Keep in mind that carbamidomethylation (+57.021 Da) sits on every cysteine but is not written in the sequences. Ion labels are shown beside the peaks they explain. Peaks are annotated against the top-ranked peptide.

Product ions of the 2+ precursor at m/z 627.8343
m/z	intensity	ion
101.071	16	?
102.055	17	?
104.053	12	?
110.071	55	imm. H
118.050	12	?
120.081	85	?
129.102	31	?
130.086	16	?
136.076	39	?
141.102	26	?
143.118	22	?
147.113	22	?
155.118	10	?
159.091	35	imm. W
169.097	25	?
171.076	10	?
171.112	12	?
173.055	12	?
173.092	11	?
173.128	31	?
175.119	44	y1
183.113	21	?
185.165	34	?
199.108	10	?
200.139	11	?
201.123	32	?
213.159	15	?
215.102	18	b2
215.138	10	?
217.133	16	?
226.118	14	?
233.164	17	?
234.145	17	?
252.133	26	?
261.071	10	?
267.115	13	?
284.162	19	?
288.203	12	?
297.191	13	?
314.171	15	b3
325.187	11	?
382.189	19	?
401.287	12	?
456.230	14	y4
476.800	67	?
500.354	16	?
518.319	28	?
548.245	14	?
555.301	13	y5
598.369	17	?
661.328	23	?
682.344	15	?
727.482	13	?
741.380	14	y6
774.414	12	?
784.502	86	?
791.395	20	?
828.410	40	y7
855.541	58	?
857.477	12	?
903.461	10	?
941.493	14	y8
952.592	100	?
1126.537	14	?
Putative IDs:
1. VDVLSWVHGSR, very strong
Modified residues: none; Elemental formula: C56H87N17O16; Explained intensity: 17%; Bonds covered: 7 of 10; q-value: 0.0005; From protein: Glutathione hydrolase 7 (Ggt7, Q99JP7); Observed mass: 1253.654 Da; Order not fixed by the main ion series: V1-D2, H8-S10

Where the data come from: Organism: Mus musculus. Sample conditions: genotype: wild type. For digestion, trypsin was used. Measured on Q Exactive Plus (HCD).